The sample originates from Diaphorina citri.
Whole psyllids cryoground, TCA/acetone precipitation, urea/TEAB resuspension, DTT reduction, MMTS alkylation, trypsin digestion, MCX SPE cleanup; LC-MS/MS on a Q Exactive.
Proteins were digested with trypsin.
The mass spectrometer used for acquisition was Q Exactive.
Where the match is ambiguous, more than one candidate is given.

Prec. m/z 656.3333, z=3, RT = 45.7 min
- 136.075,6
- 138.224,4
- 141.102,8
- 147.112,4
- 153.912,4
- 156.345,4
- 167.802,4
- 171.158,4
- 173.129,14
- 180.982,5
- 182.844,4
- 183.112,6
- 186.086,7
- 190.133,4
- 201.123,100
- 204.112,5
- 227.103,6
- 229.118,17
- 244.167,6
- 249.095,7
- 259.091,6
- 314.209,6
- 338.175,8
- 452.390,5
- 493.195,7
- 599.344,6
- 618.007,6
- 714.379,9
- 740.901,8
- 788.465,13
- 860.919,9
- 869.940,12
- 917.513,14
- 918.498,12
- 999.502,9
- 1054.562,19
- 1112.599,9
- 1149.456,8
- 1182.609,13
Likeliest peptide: DLEEANIQHESTLANLR[Methyl] [0.25]; or DLEEANIQHE[Methyl]STLANLR [0.10]; or something else [0.65]
Same sequence; the site is what is uncertain.
Observed mass: 1965.978 Da
Fragment annotation under the best match: 201.123 -> a2 | 1054.562 -> y9 | 229.118 -> b2 | 917.513 -> y8 | 788.465 -> y7 | 1182.609 -> y10 | 869.940 -> y15^2 | 860.919 -> y15-H2O^2 | 740.901 -> y13^2 | 186.086 -> int(AN) | 259.091 -> int(EE)